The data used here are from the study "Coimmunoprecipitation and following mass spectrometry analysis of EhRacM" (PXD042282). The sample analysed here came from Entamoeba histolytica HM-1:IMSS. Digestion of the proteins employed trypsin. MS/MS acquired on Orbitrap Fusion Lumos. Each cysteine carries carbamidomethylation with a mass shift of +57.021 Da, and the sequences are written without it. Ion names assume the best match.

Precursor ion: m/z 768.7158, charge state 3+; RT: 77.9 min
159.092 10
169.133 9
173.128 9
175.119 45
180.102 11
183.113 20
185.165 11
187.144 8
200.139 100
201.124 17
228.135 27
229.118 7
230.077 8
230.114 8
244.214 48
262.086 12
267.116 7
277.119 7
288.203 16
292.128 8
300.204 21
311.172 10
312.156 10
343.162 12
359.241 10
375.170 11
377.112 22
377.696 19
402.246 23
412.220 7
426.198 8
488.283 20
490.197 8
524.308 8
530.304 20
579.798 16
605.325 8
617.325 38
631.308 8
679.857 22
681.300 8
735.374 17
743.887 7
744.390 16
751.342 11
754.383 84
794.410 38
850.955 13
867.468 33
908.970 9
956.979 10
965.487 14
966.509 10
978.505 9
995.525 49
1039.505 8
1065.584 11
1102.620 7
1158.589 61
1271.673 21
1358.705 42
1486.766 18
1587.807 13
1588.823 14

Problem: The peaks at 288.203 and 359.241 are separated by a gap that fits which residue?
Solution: The observed gap, 71.038, agrees with the residue mass of alanine (A), 71.037.

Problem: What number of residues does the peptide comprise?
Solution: Its length is 19 residues.

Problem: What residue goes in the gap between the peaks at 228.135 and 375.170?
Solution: That is a gap of 147.035, so it matches methionine (M) with oxidation (residue mass 147.035).

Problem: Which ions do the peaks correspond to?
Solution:
* 175.119 = y1 +R
* 288.203 = y2 +L
* 359.241 = y3 +A
* 488.283 = y4 +E
* 617.325 = y5 +E
* 754.383 = y6 +H
* 377.696 = y6²⁺
* 867.468 = y7 +I
* 995.525 = y8 +Q
* 1158.589 = y9 +Y
* 579.798 = y9²⁺
* 1271.673 = y10 +L
* 1358.705 = y11 +S
* 679.857 = y11²⁺
* 1486.766 = y12 +Q
* 743.887 = y12²⁺
* 1587.807 = y13 +T
* 794.410 = y13²⁺
* 850.955 = y14²⁺ +L
* 965.487 = y16²⁺ +ND
* 228.135 = b2 +NL
* 375.170 = b3 +M(ox)
* 978.505 = y8-NH3
* 735.374 = y12-NH3²⁺
* 956.979 = y16-NH3²⁺
* 311.172 = b3-CH4SO
* 200.139 = a2
* 173.128 = SL-CO internal
* 183.113 = SL-H2O internal
* 201.124 = SL internal
* 229.118 = DL internal
* 230.077 = ND internal
* 230.114 = TQ internal
* 262.086 = M(ox)N internal
* 292.128 = YQ internal
* 343.162 = NDL internal
* 377.112 = M(ox)ND internal
* 490.197 = LM(ox)ND internal
* 1588.823 = y13 M+1

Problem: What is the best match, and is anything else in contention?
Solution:
- NLM(ox)NDLTQSLYQIHEEALR - near certain, 99%

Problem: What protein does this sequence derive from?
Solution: Proteasome regulatory subunit, putative (EHI_074770, C4M9F1), residues 68 to 86.

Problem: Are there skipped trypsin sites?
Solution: None present.